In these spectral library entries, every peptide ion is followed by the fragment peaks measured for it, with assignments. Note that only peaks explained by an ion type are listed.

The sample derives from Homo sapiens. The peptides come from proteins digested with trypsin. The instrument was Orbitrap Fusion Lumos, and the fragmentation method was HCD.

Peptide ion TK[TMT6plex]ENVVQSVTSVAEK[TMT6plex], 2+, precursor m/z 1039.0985
230.170 <100> (cleaved tag)
376.277 <72> (y1)
459.313 <31> (b2)
505.320 <50> (y2)
576.357 <65> (y3)
588.358 <31> (b3)
675.423 <27> (y4)
702.400 <43> (b4)
762.451 <22> (y5)
773.474 <53> (a5)
801.469 <74> (b5)
863.505 <43> (y6)
900.534 <51> (b6)
1028.597 <36> (b7)
1030.594 <72> (parent-NH3^2+)
1049.603 <42> (y8)
1115.625 <14> (b8)
1177.662 <26> (y9)
1214.698 <20> (b9)
1276.732 <28> (y10)
1315.731 <13> (b10)
Probability correct: 0.99